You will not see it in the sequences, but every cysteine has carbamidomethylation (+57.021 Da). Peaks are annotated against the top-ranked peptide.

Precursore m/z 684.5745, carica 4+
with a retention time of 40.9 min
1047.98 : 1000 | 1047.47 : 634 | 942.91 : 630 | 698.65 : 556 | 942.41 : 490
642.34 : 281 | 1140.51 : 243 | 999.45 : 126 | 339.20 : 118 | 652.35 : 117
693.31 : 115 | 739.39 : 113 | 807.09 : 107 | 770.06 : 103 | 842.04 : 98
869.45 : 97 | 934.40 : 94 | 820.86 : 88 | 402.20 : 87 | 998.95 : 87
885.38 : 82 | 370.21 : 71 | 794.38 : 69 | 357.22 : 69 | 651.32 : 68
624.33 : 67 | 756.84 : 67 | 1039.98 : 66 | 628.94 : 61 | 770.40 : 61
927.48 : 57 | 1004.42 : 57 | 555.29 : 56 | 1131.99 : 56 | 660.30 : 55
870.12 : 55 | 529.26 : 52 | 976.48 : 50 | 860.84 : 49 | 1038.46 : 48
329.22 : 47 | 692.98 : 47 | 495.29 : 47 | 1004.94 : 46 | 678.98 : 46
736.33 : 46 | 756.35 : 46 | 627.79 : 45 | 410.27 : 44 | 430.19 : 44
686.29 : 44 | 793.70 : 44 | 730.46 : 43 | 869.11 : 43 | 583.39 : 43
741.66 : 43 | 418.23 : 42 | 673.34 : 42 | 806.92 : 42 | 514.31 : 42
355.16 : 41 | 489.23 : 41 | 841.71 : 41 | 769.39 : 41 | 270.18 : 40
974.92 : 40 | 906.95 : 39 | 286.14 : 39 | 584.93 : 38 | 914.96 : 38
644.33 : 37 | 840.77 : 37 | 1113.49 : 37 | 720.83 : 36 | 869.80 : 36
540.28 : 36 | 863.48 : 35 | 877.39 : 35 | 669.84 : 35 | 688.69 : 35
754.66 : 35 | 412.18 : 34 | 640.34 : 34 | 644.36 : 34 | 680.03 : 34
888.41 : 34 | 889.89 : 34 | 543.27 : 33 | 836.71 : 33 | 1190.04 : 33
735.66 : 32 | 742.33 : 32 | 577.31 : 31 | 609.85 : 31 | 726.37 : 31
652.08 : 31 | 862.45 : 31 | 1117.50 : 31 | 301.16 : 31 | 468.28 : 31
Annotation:
418.23	y4
555.29	y5 +H
1117.50	y9
627.79	y10^2+ +H
720.83	y11^2+ +W
756.35	y12^2+ +A
820.86	y13^2+ +E
885.38	y14^2+ +E
942.41	y15^2+ +N
998.95	y16^2+ +I
1047.47	y17^2+ +P
698.65	y17^3+
741.66	y18^3+ +E
1140.51	y19^2+ +G
1190.04	y20^2+ +V
793.70	y20^3+
841.71	y22^3+ +GS
270.18	b3 +VIG
357.22	b4 +S
642.34	b7 +VGE
739.39	b8 +P
976.48	b17^2+
1038.46	y17-H2O^2+
1131.99	y19-NH3^2+
339.20	b4-H2O
495.29	b6-H2O
624.33	b7-H2O
329.22	a4
286.14	VGE internal
842.04	y22^3+ isotope
942.91	y15^2+ isotope
999.45	y16^2+ isotope
1047.98	y17^2+ isotope
Rank 1: VIGSVGEPINEEAWHWFNDHVGDK (confident, 99%)
Calculated monoisotopic mass: 2734.2776 Da; Mass error: -3.2 ppm; Intensity explained: 62%; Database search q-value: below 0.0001; Order not shown by the fragments: V1-I2, W16-F17, N18-D19, V21-K24

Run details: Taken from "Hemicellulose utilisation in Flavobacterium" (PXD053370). Source species: Flavobacterium sp. F52. Experimental condition: material: whole cells; medium: minimal A medium with glucose. Protein cleavage by trypsin. Analysis was carried out on Orbitrap Fusion.